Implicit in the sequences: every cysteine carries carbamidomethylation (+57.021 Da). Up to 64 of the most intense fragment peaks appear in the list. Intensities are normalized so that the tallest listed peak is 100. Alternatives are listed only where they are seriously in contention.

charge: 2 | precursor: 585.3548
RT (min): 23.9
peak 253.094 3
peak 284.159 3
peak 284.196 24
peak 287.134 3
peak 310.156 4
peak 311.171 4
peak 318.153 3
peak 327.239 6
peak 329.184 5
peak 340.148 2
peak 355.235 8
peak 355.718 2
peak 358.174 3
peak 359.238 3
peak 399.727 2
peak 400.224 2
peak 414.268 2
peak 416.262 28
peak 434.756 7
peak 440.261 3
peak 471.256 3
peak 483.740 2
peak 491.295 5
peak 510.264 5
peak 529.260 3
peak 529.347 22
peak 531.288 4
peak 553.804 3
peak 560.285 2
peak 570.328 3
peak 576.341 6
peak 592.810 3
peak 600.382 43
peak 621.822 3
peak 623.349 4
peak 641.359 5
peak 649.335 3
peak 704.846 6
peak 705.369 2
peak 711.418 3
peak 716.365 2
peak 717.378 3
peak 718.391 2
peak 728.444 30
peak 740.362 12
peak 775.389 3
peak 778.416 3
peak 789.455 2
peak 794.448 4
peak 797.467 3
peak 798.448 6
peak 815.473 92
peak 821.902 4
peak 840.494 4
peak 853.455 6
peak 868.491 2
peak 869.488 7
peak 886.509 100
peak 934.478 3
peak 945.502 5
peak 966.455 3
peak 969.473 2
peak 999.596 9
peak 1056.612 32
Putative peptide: IGIASQALGIAR [99%]
Precursor error: +1.9 ppm; Intensity explained: 79%; Bond coverage: 9 of 11; Neutral mass: 1168.695 Da
Assignments:
peak 253.094 3 "unknown"
peak 284.159 3 "unknown"
peak 284.196 24 "b3"
peak 287.134 3 "int(ASQ)"
peak 310.156 4 "unknown"
peak 311.171 4 "unknown"
peak 318.153 3 "unknown"
peak 327.239 6 "a4"
peak 329.184 5 "int(GIAS)"
peak 340.148 2 "unknown"
peak 355.235 8 "b4"
peak 355.718 2 "unknown"
peak 358.174 3 "int(ASQA)"
peak 359.238 3 "y3"
peak 399.727 2 "y8-NH3^2"
peak 400.224 2 "unknown"
peak 414.268 2 "unknown"
peak 416.262 28 "y4"
peak 434.756 7 "y9-H2O^2"
peak 440.261 3 "unknown"
peak 471.256 3 "unknown"
peak 483.740 2 "unknown"
peak 491.295 5 "y10-H2O^2"
peak 510.264 5 "unknown"
peak 529.260 3 "unknown"
peak 529.347 22 "y5"
peak 531.288 4 "unknown"
peak 553.804 3 "unknown"
peak 560.285 2 "unknown"
peak 570.328 3 "b6"
peak 576.341 6 "precursor-H2O^2"
peak 592.810 3 "unknown"
peak 600.382 43 "y6"
peak 621.822 3 "unknown"
peak 623.349 4 "b7-H2O"
peak 641.359 5 "b7"
peak 649.335 3 "unknown"
peak 704.846 6 "unknown"
peak 705.369 2 "unknown"
peak 711.418 3 "y7-NH3"
peak 716.365 2 "unknown"
peak 717.378 3 "unknown"
peak 718.391 2 "unknown"
peak 728.444 30 "y7"
peak 740.362 12 "unknown"
peak 775.389 3 "unknown"
peak 778.416 3 "unknown"
peak 789.455 2 "unknown"
peak 794.448 4 "b9-NH3"
peak 797.467 3 "y8-H2O"
peak 798.448 6 "y8-NH3"
peak 815.473 92 "y8"
peak 821.902 4 "unknown"
peak 840.494 4 "unknown"
peak 853.455 6 "unknown"
peak 868.491 2 "y9-H2O"
peak 869.488 7 "y9-NH3"
peak 886.509 100 "y9"
peak 934.478 3 "unknown"
peak 945.502 5 "unknown"
peak 966.455 3 "unknown"
peak 969.473 2 "unknown"
peak 999.596 9 "y10"
peak 1056.612 32 "y11"

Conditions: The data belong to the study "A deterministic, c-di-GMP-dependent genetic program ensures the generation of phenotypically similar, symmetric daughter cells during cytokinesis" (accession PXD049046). This sample is of Myxococcus xanthus origin. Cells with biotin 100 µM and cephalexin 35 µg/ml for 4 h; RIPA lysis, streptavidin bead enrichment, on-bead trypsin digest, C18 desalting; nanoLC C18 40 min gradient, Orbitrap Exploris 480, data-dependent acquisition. Experimental condition: material: cells; treatment: biotin 100 µM and cephalexin 35 µg/ml; time: 4 h; medium: 1% CTT liquid medium; extract: streptavidin enrichment of biotinylated proteins, on-bead tryptic digest. Protease: trypsin. Instrument = Orbitrap Exploris 480; fragmentation = HCD.